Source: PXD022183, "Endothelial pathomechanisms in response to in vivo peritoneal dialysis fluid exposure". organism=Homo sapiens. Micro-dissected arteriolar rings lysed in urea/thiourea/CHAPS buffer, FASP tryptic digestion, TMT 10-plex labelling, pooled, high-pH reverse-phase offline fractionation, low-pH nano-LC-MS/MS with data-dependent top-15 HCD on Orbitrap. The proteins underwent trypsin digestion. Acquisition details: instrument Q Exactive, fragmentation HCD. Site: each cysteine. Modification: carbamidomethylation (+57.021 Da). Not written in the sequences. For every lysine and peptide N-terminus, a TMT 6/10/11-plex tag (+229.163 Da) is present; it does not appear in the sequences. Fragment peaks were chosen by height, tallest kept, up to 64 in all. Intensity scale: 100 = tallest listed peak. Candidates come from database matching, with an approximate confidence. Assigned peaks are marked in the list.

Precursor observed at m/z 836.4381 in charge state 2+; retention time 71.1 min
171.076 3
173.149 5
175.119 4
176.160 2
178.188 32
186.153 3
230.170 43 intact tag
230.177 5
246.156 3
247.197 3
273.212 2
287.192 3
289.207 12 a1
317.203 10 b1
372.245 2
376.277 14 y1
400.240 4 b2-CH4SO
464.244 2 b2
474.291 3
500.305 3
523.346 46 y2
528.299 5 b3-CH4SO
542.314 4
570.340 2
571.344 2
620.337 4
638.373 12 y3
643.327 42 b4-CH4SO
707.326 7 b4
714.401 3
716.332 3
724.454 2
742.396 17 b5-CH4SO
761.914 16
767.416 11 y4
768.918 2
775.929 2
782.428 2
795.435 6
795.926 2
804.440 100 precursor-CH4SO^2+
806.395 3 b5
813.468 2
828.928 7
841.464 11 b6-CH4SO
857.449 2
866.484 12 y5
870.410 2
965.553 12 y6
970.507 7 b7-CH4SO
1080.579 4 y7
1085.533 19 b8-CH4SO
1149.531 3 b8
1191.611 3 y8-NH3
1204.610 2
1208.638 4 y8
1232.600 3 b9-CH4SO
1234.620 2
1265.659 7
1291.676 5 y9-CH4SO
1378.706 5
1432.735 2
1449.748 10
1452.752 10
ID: SM[+15.9949]QDVVEDFK (99%)
Molecular formula: C67[13C]8H120N14[15N]2O24S; Theoretical neutral mass: 1670.8591 Da; Precursor error: +1.5 ppm; Matched intensity: 70%; Order not shown by the fragments: none